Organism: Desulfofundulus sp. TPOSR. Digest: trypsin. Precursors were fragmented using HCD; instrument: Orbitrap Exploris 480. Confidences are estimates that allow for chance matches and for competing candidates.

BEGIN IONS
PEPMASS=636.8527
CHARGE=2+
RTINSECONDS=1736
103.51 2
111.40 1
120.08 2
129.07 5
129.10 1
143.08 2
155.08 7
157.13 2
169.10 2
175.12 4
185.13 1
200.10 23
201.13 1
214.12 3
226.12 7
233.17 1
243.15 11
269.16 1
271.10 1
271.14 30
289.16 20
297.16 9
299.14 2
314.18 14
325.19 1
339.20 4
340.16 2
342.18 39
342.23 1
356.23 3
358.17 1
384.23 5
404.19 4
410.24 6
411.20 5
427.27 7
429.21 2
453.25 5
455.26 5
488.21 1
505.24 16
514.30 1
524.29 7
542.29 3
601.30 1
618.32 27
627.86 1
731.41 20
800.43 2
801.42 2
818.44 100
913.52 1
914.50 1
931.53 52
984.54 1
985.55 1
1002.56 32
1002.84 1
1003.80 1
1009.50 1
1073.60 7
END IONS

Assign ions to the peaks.
m/z 818.44: y(7)
m/z 931.53: y(8)
m/z 342.18: b(5)
m/z 1002.56: y(9)
m/z 271.14: b(4)
m/z 618.32: y(5)
m/z 200.10: b(3)
m/z 731.41: y(6)
m/z 289.16: y(2)
m/z 505.24: y(4)
m/z 314.18: a(5)
m/z 243.15: a(4)
m/z 427.27: a(6)
m/z 524.29: b(7)-H2O
m/z 1073.60: y(10)
m/z 129.07: b(2)
m/z 455.26: b(6)
m/z 404.19: y(3)
m/z 175.12: y(1)
m/z 214.12: internal-AAA
m/z 542.29: b(7)
m/z 800.43: y(7)-H2O
m/z 143.08: internal-AA
m/z 801.42: y(7)-NH3
m/z 157.13: internal-AI-CO
m/z 601.30: y(5)-NH3
m/z 185.13: internal-AI
m/z 488.21: y(4)-NH3
m/z 914.50: y(8)-NH3
m/z 913.52: y(8)-H2O
m/z 201.13: internal-IS
m/z 514.30: a(7)
m/z 984.54: b(11)

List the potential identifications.
AGAAAISILTDNR
Certainty: almost certain, 99%
Next best: none